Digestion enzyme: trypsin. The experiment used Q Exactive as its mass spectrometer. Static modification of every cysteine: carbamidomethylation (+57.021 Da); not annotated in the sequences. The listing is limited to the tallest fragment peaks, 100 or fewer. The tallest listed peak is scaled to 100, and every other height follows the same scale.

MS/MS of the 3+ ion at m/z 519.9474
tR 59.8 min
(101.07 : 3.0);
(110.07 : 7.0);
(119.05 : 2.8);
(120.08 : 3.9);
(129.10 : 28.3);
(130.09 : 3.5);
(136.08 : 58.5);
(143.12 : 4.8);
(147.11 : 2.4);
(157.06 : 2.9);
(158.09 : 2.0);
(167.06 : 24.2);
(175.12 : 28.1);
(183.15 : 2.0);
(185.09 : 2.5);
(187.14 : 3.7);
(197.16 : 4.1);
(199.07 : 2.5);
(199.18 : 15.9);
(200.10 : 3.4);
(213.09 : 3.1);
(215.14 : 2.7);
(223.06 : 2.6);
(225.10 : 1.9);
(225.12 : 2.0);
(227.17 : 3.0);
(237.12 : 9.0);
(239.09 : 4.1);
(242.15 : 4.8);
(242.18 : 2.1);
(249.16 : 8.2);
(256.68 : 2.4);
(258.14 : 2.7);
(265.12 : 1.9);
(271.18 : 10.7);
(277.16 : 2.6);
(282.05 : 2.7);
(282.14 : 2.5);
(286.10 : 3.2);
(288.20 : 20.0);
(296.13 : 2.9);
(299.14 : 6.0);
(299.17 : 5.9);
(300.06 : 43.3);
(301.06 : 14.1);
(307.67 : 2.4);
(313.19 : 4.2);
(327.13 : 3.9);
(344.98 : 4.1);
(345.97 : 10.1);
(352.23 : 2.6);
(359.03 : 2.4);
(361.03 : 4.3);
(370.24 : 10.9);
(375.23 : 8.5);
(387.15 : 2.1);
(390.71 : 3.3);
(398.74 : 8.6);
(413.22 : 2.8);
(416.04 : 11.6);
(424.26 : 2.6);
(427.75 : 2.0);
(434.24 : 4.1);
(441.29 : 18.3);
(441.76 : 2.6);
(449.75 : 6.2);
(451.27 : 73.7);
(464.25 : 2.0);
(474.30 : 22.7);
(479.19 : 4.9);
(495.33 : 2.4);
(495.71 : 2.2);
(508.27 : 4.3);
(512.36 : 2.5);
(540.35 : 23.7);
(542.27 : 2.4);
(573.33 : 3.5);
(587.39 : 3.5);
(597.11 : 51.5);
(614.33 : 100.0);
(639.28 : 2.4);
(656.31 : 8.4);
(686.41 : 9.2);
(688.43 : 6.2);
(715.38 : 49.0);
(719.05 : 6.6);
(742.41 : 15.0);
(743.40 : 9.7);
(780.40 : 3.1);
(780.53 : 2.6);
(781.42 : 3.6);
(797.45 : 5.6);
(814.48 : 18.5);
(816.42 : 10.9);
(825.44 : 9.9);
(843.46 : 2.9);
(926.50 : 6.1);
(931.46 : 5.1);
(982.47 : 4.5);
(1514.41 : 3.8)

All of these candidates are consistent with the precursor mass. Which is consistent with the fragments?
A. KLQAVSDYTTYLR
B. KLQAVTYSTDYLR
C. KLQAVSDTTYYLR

(C)

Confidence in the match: 99%
Assigned peaks: [(175.12, "y1"), (288.20, "y2"), (451.27, "y3"), (614.33, "y4"), (307.67, "y4++"), (715.38, "y5"), (816.42, "y6"), (931.46, "y7"), (242.18, "b2"), (370.24, "b3"), (441.29, "b4"), (540.35, "b5"), (742.41, "b7"), (843.46, "b8"), (158.09, "y1-NH3"), (271.18, "y2-NH3"), (434.24, "y3-NH3"), (352.23, "b3-H2O"), (424.26, "b4-NH3"), (825.44, "b8-H2O"), (926.50, "b9-H2O"), (464.25, "b9-NH3++"), (512.36, "a5"), (200.10, "internal-QA"), (237.12, "internal-TY-CO"), (242.15, "internal-LQ"), (249.16, "internal-YL-CO"), (258.14, "internal-AVS"), (265.12, "internal-TY"), (277.16, "internal-YL"), (299.14, "internal-YY-CO"), (299.17, "internal-QAV"), (313.19, "internal-LQA"), (327.13, "internal-YY"), (101.07, "immonium Q"), (136.08, "immonium Y")]